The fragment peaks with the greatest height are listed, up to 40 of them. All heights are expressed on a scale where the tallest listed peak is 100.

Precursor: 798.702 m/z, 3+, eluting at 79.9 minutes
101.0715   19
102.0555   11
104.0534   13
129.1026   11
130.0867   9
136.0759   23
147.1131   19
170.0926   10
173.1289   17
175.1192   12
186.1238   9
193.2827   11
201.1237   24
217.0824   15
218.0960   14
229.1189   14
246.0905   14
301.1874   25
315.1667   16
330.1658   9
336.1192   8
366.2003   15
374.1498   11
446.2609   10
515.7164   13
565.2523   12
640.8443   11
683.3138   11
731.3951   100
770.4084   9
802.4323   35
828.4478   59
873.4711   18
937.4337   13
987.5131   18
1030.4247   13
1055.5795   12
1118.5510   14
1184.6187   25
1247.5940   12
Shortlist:
1. NMQGSSGGEVTVEMNAAPGTDLTK | 90%
Elemental formula: C96H160N28O39S2
Monoisotopic mass: 2393.0839 Da
Bond coverage: 9 of 23
Taxon: Homo sapiens
Observed mass: 2393.084 Da
Order not shown by the fragments: N1-M2, G4-V12, P18-T23
Interpreted peaks:
101.0715   19 imm. Q
102.0555   11 imm. E
104.0534   13 imm. M
129.1026   11 y1-H2O
130.0867   9 y1-NH3
136.0759   23 unknown
147.1131   19 y1
170.0926   10 unknown
173.1289   17 int VT-CO
175.1192   12 unknown
186.1238   9 unknown
193.2827   11 unknown
201.1237   24 int VT
217.0824   15 int TD
218.0960   14 a2
229.1189   14 int EV
246.0905   14 b2
301.1874   25 unknown
315.1667   16 unknown
330.1658   9 int EVT
336.1192   8 unknown
366.2003   15 y7++
374.1498   11 b3
446.2609   10 unknown
515.7164   13 unknown
565.2523   12 unknown
640.8443   11 unknown
683.3138   11 unknown
731.3951   100 y7
770.4084   9 unknown
802.4323   35 y8
828.4478   59 unknown
873.4711   18 y9
937.4337   13 unknown
987.5131   18 y10
1030.4247   13 b11-H2O
1055.5795   12 unknown
1118.5510   14 y11
1184.6187   25 unknown
1247.5940   12 y12

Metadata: The sample comes from Homo sapiens. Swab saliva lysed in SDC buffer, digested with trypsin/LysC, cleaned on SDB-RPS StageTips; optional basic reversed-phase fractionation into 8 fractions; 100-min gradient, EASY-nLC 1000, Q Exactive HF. Recorded for this sample: material: saliva; clinical group: healthy; fraction: 3. Proteins were cut into peptides with trypsin. The experiment used HCD for fragmentation.